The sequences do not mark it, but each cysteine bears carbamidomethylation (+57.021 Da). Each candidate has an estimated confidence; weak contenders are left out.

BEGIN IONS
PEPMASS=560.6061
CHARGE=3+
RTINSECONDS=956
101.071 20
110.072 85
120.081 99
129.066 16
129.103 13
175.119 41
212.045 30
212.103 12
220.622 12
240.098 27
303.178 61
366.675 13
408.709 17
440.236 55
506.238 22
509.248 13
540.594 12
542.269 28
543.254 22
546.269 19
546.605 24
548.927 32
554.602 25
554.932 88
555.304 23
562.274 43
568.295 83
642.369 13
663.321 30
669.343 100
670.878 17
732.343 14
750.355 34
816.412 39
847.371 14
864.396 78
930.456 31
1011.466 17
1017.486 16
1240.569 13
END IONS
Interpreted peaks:
y1	175.119
y2	303.178
y3	440.236
y3^2+	220.622
y4	568.295
y5	669.343
y6	816.412
y6^2+	408.709
y7	930.456
y8	1017.486
y8^2+	509.248
b4	562.274
b5	663.321
b6	750.355
b7	864.396
b8	1011.466
b8^2+	506.238
b10	1240.569
b6-H2O	732.343
b6-H2O^2+	366.675
b7-NH3	847.371
prec-H2O^3+	554.602
prec-NH3^3+	554.932
imm Q	101.071
imm H	110.072
imm F	120.081
Peptide candidates:
1. [Carbamyl]-RFSQTSNFTQHQR, 0.99
Chemical formula: C70H106N26O23
Calculated mass: 1678.7924 Da
Error: +2.4 ppm
Intensity explained: 79%
From protein: Zinc finger protein 623 (ZNF623, O75123)
Residues: 355-367
Species: Homo sapiens
Neutral mass: 1678.796 Da

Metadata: The sample analysed here came from Homo sapiens. The sample: strain: U2OS; material: cells; method: Q Exactive HF; fraction: F6. Proteins were digested with trypsin. Method used for fragmentation: HCD.